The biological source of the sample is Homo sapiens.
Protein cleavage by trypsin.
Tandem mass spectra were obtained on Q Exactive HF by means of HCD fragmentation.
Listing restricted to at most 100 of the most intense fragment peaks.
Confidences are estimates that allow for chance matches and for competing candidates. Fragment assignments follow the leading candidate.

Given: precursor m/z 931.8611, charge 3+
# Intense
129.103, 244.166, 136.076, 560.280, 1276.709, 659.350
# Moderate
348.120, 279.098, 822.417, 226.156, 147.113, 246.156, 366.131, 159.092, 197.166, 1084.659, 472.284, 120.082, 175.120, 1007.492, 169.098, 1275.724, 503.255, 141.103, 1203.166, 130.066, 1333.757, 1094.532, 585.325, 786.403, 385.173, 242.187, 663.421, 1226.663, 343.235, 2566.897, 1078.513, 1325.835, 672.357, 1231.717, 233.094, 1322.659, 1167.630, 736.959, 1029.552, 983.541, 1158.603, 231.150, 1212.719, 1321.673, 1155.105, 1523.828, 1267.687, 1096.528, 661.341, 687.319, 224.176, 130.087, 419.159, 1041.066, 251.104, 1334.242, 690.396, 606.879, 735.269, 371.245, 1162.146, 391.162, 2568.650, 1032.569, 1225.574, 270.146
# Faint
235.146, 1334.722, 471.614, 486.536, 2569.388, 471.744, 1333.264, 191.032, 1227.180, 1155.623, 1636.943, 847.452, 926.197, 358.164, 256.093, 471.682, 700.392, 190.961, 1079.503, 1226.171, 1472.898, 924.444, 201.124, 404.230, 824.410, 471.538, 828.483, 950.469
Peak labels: y1 147.113 | y2 244.166 | y3 343.235 | y4 472.284 | y6 700.392 | y7 828.483 | y9 1029.552 | y10 1158.603 | y11 1321.673 | y11^2+ 661.341 | y20^2+ 1167.630 | y21^2+ 1203.166 | y22^2+ 1276.709 | b2 242.187 | b11^2+ 606.879 | b12 1325.835 | b12^2+ 663.421 | b13 1472.898 | b13^2+ 736.959 | b17^2+ 983.541 | b21^2+ 1226.171 | b22^2+ 1275.724 | y1-H2O 129.103 | y1-NH3 130.087 | y2-H2O 226.156 | y22-H2O^2+ 1267.687 | b2-H2O 224.176 | b3-H2O 371.245 | prec-NH3^3+ 926.197 | internal LDE 358.164 | immonium F 120.082 | immonium Y 136.076 | b21^2+ isotope 1226.663
Proposed sequence: KIFATLTRPLALFYENSKLDEVPK (confidence 0.99)
Mods: none
Monoisotopic mass: 2792.5477 Da
Mass error: +4.9 ppm
Share of listed intensity explained: 47%
Cleavages seen: 14 of 23
Measured neutral mass: 2792.561 Da
Residues the ladder does not order: K1-I2, T5-A11, N16-S17, L19-D20